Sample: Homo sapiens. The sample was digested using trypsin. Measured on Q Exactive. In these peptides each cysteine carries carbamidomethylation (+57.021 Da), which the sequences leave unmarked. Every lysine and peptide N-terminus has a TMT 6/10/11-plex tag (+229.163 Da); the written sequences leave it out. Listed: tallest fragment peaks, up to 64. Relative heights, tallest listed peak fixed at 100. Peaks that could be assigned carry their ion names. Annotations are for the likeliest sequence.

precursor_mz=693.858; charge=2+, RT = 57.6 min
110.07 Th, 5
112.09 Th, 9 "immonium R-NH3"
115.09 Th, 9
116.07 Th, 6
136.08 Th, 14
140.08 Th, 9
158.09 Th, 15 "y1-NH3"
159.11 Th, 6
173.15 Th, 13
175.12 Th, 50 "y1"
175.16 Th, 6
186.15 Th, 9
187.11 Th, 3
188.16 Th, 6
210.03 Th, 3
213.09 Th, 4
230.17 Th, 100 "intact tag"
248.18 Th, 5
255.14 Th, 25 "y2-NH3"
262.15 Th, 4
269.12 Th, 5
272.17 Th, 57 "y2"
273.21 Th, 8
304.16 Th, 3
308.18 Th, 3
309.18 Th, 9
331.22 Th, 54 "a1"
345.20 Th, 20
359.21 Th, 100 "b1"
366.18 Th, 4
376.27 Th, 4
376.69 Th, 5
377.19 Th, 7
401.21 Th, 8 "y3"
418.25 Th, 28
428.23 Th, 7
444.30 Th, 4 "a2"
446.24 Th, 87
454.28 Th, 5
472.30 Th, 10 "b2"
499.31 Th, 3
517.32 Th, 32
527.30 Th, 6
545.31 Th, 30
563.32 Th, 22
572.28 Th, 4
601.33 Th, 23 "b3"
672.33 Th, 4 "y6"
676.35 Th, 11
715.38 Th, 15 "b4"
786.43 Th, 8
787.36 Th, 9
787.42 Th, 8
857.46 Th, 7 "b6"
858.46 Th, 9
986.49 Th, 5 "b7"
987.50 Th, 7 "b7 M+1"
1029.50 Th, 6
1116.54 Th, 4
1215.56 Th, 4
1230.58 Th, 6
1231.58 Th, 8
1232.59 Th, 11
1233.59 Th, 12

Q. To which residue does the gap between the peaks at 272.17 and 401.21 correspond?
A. With a residue mass of 129.04, glutamate (E) matches the gap of 129.04.

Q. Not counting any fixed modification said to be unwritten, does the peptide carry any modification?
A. No, there is none to report.

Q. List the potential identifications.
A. EIENAAEEPR [firm]

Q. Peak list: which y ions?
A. y1, y2, y3 and y6.

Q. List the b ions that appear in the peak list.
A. b1, b2, b3, b4, b6 and b7.

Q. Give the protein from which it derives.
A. Isoform 4 of Ubiquitin carboxyl-terminal hydrolase 47 (USP47, Q96K76-4), residues 13 to 22.

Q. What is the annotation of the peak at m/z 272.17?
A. The peak at m/z 272.17 comes from y2, that is, the last 2 residues (PR), charge 1+.